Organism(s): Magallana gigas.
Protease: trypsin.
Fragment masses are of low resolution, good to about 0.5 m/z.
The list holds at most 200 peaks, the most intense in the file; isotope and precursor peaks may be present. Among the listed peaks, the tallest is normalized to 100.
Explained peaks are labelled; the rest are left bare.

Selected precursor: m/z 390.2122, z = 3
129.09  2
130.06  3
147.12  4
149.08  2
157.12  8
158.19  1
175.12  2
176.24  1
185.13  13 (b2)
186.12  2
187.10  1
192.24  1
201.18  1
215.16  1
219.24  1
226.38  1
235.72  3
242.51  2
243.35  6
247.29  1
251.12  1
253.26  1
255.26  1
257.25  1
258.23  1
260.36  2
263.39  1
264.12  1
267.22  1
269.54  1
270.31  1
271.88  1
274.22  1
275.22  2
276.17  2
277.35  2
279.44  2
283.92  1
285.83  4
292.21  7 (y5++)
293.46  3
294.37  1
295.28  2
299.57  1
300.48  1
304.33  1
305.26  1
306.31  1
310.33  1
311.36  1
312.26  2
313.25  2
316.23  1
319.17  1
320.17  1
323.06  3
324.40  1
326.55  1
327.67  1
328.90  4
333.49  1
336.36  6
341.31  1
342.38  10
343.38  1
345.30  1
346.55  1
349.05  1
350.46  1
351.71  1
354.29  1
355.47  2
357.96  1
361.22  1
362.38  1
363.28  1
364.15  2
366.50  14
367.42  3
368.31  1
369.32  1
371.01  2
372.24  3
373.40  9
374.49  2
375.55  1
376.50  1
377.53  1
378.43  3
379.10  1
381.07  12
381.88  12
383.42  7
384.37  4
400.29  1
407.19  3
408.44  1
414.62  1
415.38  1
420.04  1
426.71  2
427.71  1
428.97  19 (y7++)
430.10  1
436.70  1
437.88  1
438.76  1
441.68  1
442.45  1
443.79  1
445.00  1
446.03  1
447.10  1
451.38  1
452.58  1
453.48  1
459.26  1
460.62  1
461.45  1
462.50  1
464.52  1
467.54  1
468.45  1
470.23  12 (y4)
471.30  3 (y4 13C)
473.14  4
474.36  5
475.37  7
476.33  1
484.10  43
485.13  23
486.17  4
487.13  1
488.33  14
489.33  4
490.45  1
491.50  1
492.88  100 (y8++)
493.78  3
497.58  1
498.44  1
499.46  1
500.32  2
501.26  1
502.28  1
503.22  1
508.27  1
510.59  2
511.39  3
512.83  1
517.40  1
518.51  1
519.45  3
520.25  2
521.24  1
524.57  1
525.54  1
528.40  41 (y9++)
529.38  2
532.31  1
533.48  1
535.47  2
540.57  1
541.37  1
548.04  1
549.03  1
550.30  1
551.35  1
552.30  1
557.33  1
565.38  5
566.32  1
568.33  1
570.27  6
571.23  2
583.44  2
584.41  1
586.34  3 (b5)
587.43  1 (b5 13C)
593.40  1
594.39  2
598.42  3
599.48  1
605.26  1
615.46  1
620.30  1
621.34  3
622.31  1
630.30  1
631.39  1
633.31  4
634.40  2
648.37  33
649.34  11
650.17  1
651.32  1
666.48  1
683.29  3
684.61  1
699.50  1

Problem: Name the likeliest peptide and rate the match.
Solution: LAQSWLSAHR (0.99)

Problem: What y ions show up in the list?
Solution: y4, y5, y7, y8 and y9.

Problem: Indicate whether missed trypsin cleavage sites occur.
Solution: Missed sites: 0.

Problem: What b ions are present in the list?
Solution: b2 and b5.